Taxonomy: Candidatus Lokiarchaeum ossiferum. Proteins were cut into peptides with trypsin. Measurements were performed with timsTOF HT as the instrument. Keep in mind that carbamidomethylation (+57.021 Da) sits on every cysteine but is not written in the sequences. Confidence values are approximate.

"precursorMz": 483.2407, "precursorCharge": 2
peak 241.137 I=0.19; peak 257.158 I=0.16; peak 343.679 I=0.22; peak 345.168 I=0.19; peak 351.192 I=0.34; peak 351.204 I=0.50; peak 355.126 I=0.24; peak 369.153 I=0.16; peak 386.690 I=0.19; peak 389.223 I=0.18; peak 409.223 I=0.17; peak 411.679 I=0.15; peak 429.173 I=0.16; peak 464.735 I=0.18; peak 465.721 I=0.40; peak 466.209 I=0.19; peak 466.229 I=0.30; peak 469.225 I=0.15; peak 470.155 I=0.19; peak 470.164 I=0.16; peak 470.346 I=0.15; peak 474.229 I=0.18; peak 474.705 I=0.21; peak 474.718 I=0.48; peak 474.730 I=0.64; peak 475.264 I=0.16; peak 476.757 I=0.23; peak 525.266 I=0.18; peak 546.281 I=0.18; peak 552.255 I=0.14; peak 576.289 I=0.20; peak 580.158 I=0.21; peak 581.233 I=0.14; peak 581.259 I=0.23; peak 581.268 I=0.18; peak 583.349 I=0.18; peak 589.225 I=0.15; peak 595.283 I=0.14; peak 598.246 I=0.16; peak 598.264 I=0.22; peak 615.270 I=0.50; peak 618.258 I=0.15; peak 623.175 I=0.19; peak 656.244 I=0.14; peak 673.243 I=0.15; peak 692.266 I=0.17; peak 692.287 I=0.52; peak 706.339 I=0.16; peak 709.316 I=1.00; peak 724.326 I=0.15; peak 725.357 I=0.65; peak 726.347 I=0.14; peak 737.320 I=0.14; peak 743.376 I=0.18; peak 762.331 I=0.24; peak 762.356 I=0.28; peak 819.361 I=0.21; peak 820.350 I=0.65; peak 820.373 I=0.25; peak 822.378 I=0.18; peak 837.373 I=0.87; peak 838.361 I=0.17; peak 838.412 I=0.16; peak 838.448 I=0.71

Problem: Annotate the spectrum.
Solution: 351.204 y3+, 466.229 y4+, 581.259 y5+, 709.316 y6+, 837.373 y7+, 257.158 b2+, 615.270 b5+, 762.331 b6+, 819.361 b7+, 692.287 y6-NH3+, 820.350 y7-NH3+, 598.246 b5-NH3+, 474.229 precursor-H2O++, 474.730 precursor-NH3++

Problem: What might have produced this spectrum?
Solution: KQQDDFGK - confident, 99%

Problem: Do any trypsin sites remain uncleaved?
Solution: After K1; 1 in total.

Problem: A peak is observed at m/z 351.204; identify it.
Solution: The ion observed at m/z 351.204 is y3+. It represents the last 3 residues (FGK), charge 1+.